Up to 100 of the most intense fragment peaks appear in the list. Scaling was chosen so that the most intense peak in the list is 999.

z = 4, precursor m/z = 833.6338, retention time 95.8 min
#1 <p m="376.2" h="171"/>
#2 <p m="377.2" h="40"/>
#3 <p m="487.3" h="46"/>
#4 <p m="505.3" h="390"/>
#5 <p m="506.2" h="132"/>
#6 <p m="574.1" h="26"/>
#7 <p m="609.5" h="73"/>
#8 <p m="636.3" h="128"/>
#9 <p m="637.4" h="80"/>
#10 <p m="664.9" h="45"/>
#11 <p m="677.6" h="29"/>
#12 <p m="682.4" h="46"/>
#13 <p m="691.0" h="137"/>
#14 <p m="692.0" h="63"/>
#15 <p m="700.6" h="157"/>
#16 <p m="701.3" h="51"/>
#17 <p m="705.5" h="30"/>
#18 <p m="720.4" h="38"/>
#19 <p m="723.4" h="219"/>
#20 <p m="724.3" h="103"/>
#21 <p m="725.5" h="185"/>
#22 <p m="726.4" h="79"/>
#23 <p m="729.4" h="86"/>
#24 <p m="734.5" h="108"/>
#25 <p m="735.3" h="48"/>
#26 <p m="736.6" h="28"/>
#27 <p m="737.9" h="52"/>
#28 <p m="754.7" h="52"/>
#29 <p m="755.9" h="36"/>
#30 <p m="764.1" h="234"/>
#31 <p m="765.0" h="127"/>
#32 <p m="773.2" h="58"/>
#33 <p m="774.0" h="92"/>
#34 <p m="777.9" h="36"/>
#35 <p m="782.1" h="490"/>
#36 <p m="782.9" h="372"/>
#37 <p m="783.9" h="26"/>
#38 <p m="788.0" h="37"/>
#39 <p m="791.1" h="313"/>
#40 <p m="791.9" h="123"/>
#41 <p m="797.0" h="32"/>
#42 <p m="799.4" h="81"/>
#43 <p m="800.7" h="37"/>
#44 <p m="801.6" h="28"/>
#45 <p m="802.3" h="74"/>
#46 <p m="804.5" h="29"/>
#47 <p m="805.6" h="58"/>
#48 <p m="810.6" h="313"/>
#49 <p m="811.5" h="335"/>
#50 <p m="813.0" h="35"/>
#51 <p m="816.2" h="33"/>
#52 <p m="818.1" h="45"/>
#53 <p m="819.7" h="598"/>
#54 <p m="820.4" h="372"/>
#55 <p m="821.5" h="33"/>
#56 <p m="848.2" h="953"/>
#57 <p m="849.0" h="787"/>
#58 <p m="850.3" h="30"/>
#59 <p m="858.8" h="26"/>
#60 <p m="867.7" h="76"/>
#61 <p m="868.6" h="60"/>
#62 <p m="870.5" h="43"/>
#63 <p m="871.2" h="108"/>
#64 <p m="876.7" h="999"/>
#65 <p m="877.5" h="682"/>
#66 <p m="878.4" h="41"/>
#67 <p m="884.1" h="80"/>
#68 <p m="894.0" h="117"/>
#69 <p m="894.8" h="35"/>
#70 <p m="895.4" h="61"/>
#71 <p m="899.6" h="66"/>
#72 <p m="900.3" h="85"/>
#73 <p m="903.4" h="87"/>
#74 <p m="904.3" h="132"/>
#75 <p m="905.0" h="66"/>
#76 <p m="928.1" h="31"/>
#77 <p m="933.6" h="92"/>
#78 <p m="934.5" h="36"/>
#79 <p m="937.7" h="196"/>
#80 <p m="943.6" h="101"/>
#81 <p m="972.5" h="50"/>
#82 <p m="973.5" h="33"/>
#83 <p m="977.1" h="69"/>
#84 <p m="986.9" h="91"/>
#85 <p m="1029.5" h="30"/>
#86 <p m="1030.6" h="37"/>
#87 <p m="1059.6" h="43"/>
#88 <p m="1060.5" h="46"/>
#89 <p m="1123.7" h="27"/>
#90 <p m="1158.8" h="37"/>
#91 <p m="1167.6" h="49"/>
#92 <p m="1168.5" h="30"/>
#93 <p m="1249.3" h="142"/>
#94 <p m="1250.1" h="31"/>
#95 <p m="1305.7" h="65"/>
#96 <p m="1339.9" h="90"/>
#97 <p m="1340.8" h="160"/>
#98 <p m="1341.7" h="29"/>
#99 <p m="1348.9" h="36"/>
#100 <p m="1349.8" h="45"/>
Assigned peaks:
y1 376.2
y2 505.3
y3 636.3
y4 723.4
y11^2+ 764.1
y12^2+ 799.4
y13^2+ 848.2
y14^2+ 876.7
b12^2+ 691.0
b13^2+ 734.5
b14^2+ 791.1
b15^2+ 819.7
b17^2+ 903.4
b20^2+ 1059.6
y2-H2O 487.3
b19-NH3^2+ or b19-H2O^2+ 986.9
y1 iso1 377.2
y2 iso1 506.2
y4 iso1 724.3
Sequence: NSM[Oxidation]HVDMADEAYSIGPAPSQQSYLSMEK[TMT6plex] - 0.70 / NSMHVDM[Oxidation]ADEAYSIGPAPSQQSYLSMEK[TMT6plex] - 0.30
Protein: Methylcrotonoyl-CoA carboxylase subunit alpha, mitochondrial (MCCC1, Q96RQ3); Precursor neutral mass: 3330.506 Da

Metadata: Species: Homo sapiens. Experimental condition: strain: SH-SY5Y; material: cell lysate; extract: streptavidin enrichment of probe-labelled proteins. Digestion of the proteins employed trypsin. The mass spectrometer used was Orbitrap Fusion Lumos, with CID as the fragmentation method. Fragments were measured at unit resolution, so match them within 0.5 m/z.